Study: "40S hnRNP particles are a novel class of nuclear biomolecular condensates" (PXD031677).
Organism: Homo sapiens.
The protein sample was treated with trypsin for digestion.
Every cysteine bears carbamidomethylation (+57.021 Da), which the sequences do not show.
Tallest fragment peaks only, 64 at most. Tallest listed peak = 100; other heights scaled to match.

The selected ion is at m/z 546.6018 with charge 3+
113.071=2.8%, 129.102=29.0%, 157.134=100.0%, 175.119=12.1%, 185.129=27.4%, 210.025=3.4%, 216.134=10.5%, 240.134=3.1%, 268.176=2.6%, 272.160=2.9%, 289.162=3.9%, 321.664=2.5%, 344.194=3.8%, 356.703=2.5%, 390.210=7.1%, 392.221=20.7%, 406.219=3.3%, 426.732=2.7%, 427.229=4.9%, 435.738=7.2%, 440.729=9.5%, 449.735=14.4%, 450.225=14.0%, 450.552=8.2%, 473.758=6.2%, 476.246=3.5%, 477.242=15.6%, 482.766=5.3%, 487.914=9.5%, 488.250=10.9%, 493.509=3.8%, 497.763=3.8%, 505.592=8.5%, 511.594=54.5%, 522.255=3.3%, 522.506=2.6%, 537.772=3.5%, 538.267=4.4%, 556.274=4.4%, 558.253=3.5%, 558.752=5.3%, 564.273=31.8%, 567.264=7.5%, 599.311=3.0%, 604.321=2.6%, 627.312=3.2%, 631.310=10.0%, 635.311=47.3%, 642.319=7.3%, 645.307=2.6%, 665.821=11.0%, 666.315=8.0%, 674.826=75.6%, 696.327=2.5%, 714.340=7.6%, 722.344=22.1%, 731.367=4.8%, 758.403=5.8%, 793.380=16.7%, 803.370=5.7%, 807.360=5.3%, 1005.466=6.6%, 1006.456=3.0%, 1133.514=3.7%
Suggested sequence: no peptide assigned
Neutral mass: 1636.784 Da